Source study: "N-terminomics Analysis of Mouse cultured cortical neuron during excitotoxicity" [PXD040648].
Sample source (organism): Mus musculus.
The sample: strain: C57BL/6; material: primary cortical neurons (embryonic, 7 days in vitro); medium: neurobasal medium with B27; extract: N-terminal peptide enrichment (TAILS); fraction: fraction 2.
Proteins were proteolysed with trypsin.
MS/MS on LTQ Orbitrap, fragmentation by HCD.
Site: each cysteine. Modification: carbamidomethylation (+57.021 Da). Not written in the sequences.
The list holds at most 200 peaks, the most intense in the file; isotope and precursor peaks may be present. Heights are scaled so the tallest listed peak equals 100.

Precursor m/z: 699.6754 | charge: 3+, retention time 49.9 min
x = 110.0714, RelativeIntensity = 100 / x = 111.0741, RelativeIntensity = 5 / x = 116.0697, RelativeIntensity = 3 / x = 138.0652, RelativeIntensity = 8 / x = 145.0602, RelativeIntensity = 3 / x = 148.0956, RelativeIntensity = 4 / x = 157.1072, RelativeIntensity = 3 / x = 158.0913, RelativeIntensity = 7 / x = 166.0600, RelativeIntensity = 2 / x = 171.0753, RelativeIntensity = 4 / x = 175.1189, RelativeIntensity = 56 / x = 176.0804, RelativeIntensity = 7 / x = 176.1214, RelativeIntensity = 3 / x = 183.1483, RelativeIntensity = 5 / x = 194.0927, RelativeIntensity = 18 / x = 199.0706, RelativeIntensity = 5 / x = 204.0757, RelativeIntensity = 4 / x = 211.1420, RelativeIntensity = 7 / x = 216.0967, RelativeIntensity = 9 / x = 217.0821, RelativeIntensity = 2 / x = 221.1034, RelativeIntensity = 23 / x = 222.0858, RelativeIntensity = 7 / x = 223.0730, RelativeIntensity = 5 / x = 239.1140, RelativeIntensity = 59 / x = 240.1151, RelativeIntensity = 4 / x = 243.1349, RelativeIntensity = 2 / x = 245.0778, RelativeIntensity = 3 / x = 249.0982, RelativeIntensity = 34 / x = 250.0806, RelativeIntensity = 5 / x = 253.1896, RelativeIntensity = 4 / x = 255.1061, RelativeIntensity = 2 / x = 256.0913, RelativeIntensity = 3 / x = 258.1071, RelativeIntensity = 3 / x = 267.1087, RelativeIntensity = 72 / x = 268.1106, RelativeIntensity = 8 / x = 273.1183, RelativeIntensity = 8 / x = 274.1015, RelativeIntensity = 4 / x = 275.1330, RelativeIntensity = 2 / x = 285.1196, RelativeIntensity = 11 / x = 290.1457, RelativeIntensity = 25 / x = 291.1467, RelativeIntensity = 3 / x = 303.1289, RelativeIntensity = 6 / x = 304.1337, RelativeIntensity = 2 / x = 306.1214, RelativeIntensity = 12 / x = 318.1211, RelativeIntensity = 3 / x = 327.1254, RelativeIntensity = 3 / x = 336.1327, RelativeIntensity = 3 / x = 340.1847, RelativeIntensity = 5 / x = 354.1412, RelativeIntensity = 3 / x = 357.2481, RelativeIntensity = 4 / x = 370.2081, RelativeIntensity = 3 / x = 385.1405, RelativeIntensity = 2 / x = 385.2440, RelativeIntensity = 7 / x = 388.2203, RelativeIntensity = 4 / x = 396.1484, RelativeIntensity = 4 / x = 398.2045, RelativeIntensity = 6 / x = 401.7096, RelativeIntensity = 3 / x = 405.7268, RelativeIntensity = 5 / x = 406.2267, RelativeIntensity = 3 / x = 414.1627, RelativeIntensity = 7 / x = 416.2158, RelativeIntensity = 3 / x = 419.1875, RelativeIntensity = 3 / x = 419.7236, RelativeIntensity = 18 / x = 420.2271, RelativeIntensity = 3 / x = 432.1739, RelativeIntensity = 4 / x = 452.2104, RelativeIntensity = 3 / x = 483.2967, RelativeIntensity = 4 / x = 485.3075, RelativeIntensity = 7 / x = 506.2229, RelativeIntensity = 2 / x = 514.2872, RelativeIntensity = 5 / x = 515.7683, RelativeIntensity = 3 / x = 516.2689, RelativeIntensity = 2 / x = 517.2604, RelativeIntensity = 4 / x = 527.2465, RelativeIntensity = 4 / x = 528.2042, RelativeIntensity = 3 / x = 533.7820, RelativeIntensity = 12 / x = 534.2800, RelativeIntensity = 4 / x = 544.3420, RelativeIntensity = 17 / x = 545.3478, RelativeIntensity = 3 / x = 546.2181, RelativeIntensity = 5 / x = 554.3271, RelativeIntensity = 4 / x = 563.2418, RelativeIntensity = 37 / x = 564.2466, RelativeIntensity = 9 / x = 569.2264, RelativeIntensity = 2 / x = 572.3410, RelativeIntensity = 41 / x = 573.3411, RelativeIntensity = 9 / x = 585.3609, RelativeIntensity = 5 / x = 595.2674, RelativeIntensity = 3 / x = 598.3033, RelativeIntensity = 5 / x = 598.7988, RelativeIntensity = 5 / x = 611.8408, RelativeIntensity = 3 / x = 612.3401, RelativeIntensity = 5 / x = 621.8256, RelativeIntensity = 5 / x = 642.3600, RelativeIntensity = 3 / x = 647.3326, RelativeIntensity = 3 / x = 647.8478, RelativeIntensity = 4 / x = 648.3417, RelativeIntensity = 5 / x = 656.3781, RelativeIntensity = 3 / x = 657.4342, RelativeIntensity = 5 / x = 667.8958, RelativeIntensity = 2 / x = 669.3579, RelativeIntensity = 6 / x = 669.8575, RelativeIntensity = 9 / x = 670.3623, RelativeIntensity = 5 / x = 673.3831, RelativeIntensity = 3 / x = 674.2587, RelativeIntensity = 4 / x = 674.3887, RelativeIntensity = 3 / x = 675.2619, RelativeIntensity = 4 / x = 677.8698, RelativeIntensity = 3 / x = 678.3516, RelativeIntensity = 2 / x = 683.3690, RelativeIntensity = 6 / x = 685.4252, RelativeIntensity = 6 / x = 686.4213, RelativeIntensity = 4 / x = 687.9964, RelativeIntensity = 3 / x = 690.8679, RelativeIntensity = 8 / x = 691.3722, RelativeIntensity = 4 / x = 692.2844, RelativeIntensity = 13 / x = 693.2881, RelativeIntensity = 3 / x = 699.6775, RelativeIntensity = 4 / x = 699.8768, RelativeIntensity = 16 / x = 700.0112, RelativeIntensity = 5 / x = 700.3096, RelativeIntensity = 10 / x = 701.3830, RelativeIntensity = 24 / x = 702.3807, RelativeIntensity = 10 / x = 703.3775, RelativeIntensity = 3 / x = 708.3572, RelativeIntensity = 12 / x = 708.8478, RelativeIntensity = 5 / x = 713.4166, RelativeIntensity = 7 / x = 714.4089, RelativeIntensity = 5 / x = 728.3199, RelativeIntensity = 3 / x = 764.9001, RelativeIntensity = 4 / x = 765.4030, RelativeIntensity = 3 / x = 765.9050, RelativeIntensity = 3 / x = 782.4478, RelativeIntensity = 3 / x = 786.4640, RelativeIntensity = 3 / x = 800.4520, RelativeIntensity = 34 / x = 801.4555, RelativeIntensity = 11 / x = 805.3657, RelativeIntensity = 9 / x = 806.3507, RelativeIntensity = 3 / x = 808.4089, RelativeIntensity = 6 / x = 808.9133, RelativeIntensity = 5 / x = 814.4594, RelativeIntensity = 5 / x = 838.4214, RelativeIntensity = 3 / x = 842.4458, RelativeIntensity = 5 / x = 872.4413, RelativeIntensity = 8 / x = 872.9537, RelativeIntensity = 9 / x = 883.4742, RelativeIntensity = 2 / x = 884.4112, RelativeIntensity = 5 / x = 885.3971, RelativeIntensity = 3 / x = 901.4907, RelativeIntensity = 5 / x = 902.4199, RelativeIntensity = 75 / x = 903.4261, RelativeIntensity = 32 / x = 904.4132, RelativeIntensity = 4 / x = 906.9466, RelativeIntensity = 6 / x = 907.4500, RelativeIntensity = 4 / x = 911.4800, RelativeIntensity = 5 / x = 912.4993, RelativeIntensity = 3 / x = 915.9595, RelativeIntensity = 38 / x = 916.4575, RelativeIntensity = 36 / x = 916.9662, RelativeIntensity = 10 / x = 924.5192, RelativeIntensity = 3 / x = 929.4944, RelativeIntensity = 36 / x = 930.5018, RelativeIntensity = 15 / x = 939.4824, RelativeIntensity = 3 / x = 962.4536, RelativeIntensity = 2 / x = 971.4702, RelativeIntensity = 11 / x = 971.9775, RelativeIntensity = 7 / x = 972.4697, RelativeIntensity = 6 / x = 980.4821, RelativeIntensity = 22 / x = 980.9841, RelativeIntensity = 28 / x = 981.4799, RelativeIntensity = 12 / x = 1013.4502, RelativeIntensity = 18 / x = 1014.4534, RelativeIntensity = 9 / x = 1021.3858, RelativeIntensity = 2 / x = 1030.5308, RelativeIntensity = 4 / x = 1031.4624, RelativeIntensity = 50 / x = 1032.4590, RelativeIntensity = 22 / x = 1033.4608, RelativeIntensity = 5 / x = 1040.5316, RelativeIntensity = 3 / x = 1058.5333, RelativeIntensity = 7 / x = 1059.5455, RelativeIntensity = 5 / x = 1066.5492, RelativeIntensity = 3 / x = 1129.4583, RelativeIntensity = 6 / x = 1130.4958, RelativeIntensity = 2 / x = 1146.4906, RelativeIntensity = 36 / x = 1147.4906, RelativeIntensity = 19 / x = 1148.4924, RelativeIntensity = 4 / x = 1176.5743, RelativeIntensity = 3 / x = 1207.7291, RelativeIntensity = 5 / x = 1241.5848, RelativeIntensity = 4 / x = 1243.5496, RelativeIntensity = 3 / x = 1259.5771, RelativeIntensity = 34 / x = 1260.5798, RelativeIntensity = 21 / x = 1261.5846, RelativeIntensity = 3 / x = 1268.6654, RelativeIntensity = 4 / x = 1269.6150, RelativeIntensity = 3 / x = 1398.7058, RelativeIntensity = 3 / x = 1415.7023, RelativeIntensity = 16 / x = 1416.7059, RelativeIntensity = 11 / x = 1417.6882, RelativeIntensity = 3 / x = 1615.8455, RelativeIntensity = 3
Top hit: HESGASIK(+28.03)IDEPLEGSEDR (90%)
Modifications: dimethylation on K8
Elemental formula: C87H141N25O35
Precursor mass error: +1.0 ppm
Explained intensity: 64%
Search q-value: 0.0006
Source protein: Heterogeneous nuclear ribonucleoprotein K (Hnrnpk, P61979)
Protein positions: 415-433
Taxon: Mus musculus
Neutral mass: 2096.004 Da
Residues the ladder does not order: G4-A5
Annotated peaks:
  175.1189 y1 +R
  290.1457 y2 +D
  419.1875 y3 +E
  506.2229 y4 +S
  563.2418 y5 +G
  692.2844 y6 +E
  805.3657 y7 +L
  902.4199 y8 +P
  1031.4624 y9 +E
  1146.4906 y10 +D
  1259.5771 y11 +I
  1415.7023 y12 +K(+28.03)
  708.3572 y12^2
  764.9001 y13^2 +I
  808.4089 y14^2 +S
  872.4413 y16^2 +GA
  915.9595 y17^2 +S
  980.4821 y18^2 +E
  267.1087 b2 +HE
  354.1412 b3 +S
  569.2264 b6 +GAS
  285.1196 b6^2
  419.7236 b8^2 +IK(+28.03)
  1066.5492 b10 +ID
  533.7820 b10^2
  598.3033 b11^2 +E
  157.1072 y1-18
  158.0913 y1-17
  273.1183 y2-17
  546.2181 y5-17
  884.4112 y8-18
  885.3971 y8-17
  1013.4502 y9-18
  1129.4583 y10-17
  906.9466 y17-18^2
  971.4702 y18-18^2
  249.0982 b2-18
  336.1327 b3-18
  239.1140 a2
  699.6775 precursor^3
  145.0602 int SG
  183.1483 int PL-28
  199.0706 int ES-18
  211.1420 int PL
  216.0967 int SGA
  217.0821 int ES
  243.1349 int LE
  245.0778 int DE
  256.0913 int ESG-18
  274.1015 int ESG
  303.1289 int SGAS
  340.1847 int EPL
  357.2481 int SIK(+28.03)
  385.2440 int K(+28.03)ID
  514.2872 int K(+28.03)IDE
  110.0714 imm H
  111.0741 imm H+i
  176.1214 y1+i
  240.1151 a2+i
  268.1106 b2+i
  291.1467 y2+i
  304.1337 int SGAS+i
  420.2271 b8^2+i
  534.2800 b10^2+i
  564.2466 y5+i
  693.2881 y6+i
  700.0112 precursor^3+i
  765.4030 y13^2+i
  765.9050 y13^2+2i
  808.9133 y14^2+i
  903.4261 y8+i
  907.4500 y17-18^2+i
  916.4575 y17^2+i
  916.9662 y17^2+2i
  971.9775 y18-18^2+i
  980.9841 y18^2+i
  981.4799 y18^2+2i
  1014.4534 y9-18+i
  1032.4590 y9+i
  1033.4608 y9+2i
  1147.4906 y10+i
  1148.4924 y10+2i
  1260.5798 y11+i
  1261.5846 y11+2i
  1416.7059 y12+i